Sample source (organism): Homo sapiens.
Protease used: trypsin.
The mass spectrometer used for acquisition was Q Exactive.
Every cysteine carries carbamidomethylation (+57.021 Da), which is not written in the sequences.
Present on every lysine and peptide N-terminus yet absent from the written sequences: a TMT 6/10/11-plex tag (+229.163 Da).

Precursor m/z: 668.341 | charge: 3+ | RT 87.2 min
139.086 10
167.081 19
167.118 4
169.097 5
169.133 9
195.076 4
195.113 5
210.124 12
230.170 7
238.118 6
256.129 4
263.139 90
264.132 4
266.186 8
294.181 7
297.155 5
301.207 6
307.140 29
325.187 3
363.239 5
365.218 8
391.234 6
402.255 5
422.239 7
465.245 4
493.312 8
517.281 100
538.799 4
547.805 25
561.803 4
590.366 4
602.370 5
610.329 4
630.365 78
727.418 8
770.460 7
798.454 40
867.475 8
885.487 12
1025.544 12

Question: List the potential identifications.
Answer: ATDIPASAS(ph)PPPVAGVPF
Assignment confidence: 0.98
Other possibilities: none

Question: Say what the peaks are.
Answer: 167.118 [internal PP-CO]; 169.097 [internal PA]; 195.113 [internal PP]; 230.170 [tag ion]; 238.118 [internal PAS-H2O]; 256.129 [internal PAS]; 263.139 [y2]; 294.181 [internal PPV]; 301.207 [b1]; 325.187 [internal PVAG]; 365.218 [internal PPVA]; 391.234 [internal PPPV]; 402.255 [b2]; 422.239 [internal PPVAG]; 517.281 [b3]; 602.370 [a4]; 630.365 [b4]; 727.418 [b5]; 770.460 [a6]; 798.454 [b6]; 867.475 [b7-H2O]; 885.487 [b7]; 1025.544 [b9-H3PO4]

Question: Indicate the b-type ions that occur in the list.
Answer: b1, b2, b3, b4, b5, b6 and b7.

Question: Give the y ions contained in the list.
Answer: y2.

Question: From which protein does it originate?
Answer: Zinc finger protein 687 (ZNF687, Q8N1G0), residues 245 to 262.